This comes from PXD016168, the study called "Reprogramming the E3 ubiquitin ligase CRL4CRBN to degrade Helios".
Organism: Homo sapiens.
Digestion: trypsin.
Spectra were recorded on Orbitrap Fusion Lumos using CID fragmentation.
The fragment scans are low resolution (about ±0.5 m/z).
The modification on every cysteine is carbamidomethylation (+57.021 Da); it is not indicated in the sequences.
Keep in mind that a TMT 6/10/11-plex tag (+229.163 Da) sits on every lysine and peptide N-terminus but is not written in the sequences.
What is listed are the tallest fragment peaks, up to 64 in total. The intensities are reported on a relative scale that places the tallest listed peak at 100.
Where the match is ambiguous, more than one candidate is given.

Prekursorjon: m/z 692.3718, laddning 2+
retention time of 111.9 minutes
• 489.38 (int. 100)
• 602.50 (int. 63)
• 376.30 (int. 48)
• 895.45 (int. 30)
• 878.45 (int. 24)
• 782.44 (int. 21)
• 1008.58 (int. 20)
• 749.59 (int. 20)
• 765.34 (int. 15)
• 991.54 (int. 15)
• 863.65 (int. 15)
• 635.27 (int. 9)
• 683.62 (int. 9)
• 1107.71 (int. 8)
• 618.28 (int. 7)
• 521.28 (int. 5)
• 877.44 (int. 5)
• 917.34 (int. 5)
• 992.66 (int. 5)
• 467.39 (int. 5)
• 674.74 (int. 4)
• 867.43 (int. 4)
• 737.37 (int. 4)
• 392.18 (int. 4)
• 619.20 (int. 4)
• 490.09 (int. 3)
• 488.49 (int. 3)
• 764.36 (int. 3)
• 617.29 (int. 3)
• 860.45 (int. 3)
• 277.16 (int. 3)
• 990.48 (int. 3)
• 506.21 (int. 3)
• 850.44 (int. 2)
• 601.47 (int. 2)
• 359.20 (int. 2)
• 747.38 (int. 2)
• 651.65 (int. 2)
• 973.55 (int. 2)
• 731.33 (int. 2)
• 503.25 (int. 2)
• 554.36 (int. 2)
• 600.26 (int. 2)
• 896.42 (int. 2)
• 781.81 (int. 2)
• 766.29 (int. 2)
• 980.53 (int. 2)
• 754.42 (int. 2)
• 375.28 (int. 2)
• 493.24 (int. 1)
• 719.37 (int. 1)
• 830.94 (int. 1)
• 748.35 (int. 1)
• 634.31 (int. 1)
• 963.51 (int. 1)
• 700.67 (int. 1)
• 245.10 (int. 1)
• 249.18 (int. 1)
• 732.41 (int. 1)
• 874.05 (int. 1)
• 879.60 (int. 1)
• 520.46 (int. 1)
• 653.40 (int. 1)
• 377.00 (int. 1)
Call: MQIM[+15.9949]EFLAR - 65%; alternatively M[+15.9949]QIMEFLAR - 25%
Localization is not certain.
Protein: Necdin (NDN, Q99608)
Protein positions: 273-281
Fragment annotation (best match):
359.20  y3
489.38  b2
506.21  y4
602.50  b3
617.29  y5-H2O
618.28  y5-NH3
619.20  y5-NH3 M+1
635.27  y5
683.62  prec-H2O++
749.59  b4
764.36  y6-H2O
765.34  y6-NH3
766.29  y6-NH3 M+1
782.44  y6
850.44  a5
860.45  b5-H2O
877.44  y7-H2O
878.45  b5
879.60  b5 M+1
895.45  y7
896.42  y7 M+1
1008.58  b6-NH3